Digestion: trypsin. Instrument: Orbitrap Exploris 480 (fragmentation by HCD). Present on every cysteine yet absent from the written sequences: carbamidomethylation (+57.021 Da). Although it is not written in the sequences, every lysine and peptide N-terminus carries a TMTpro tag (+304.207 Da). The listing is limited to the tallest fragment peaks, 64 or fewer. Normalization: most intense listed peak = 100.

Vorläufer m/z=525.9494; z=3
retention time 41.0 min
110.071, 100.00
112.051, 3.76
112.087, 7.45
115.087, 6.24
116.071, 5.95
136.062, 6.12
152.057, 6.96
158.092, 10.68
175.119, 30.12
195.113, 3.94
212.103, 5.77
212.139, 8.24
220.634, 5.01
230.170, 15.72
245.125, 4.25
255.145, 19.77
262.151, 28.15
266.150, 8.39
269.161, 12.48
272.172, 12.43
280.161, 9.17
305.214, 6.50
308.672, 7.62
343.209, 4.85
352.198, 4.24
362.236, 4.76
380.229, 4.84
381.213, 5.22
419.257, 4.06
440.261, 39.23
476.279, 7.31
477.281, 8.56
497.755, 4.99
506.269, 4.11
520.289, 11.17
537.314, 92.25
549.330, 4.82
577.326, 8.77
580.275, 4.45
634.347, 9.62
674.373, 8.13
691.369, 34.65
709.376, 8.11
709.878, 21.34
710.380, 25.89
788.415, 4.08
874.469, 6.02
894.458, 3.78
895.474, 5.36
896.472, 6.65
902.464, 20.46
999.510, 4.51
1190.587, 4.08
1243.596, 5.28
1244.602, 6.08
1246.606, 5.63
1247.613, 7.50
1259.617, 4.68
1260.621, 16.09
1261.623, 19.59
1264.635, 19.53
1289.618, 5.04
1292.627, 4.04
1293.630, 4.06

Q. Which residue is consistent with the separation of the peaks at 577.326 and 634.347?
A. With a residue mass of 57.021, glycine (G) matches the gap of 57.021.

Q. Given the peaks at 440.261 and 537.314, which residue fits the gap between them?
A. The peaks are 97.053 apart, matching proline (P) with residue mass 97.053.

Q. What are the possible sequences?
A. GGGTGGPNHPPAPR
Probability: 0.99
Close rivals: none in contention

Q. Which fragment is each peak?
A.
110.071	H immonium
112.087	R-NH3 immonium
158.092	y_1-NH3
175.119	y_1
195.113	int. PP
212.103	int. PN
220.634	y_4++
255.145	y_2-NH3
266.150	int. PPA
269.161	y_5++
272.172	y_2
305.214	tag ion
343.209	y_3
362.236	b_1
419.257	b_2
440.261	y_4
476.279	b_3
520.289	y_5-NH3
537.314	y_5
549.330	a_4
577.326	b_4
634.347	b_5
674.373	y_6
691.369	b_6
788.415	b_7
874.469	a_8
902.464	b_8
999.510	y_10

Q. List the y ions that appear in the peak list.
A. y1, y2, y3, y4, y5, y6 and y10.

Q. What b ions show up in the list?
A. b1, b2, b3, b4, b5, b6, b7 and b8.